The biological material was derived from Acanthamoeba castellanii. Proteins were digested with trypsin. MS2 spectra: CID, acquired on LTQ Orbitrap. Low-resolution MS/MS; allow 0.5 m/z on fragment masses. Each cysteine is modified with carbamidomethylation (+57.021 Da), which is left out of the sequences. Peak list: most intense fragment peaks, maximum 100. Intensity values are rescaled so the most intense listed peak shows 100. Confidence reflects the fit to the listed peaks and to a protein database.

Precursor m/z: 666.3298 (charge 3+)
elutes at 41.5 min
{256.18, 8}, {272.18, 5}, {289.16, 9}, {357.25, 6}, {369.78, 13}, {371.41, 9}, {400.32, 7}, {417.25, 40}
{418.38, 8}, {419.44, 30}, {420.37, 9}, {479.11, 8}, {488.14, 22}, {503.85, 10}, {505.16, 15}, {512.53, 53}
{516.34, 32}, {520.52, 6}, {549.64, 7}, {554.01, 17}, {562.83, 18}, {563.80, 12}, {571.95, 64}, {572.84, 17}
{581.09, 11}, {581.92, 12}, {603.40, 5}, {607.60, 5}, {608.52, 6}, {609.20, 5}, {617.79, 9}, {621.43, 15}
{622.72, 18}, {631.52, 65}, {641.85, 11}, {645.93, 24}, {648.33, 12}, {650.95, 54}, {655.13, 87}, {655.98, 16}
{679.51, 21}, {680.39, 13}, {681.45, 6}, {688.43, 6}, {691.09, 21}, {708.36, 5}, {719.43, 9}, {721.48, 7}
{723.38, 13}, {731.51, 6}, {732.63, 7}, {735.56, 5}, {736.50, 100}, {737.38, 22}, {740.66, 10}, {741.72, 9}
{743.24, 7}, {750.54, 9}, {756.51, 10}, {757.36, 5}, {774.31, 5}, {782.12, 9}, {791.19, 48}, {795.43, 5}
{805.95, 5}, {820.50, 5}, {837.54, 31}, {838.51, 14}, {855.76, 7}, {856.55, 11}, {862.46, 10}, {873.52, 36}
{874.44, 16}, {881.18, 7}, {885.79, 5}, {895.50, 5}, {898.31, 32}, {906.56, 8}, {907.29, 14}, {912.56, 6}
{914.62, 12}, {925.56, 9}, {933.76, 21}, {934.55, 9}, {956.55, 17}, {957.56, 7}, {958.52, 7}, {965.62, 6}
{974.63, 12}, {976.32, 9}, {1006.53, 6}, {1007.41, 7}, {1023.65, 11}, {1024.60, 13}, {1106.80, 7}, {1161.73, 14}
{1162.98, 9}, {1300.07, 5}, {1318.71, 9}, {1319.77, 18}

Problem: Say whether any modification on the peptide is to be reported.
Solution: No, none.

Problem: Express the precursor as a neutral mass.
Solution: 1995.968 Da, from (m/z − 1.00728) × 3.

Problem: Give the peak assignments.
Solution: 289.16 -> y2; 417.25 -> y3; 516.34 -> y4; 679.51 -> y5; 736.50 -> y6; 837.54 -> y7; 419.44 -> y7++; 1023.65 -> y8; 512.53 -> y8++; 562.83 -> y9++; 907.29 -> y16++; 256.18 -> b3; 774.31 -> b8; 873.52 -> b9; 974.63 -> b10; 488.14 -> b10++; 581.09 -> b11++; 631.52 -> b12++; 1318.71 -> b13; 791.19 -> b15++; 272.18 -> y2-NH3; 400.32 -> y3-NH3; 719.43 -> y6-NH3; 820.50 -> y7-NH3; 1006.53 -> y8-NH3; 554.01 -> y9-H2O++; 603.40 -> y10-H2O++; 756.51 -> b8-H2O; 956.55 -> b10-H2O; 571.95 -> b11-H2O++; 650.95 -> b13-H2O++; 732.63 -> b14-H2O++; 782.12 -> b15-H2O++; 418.38 -> y3 isotope; 737.38 -> y6 isotope; 838.51 -> y7 isotope; 874.44 -> b9 isotope

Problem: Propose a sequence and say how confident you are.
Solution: IAANTESSVTWTGYVQNR (confident)

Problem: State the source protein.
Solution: Uncharacterized protein (ACA1_059600, L8GXF4), residues 60 to 77; it is shared, with other genes numbering 1.

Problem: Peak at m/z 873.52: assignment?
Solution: mz=873.52; ion=b9; description=the first 9 residues (IAANTESSV), charge 1+

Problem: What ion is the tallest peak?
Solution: The annotation at m/z 736.50 is y6, which stands for the last 6 residues (GYVQNR), charge 1+.

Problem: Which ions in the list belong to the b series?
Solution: b3, b8, b9, b10, b11, b12, b13 and b15.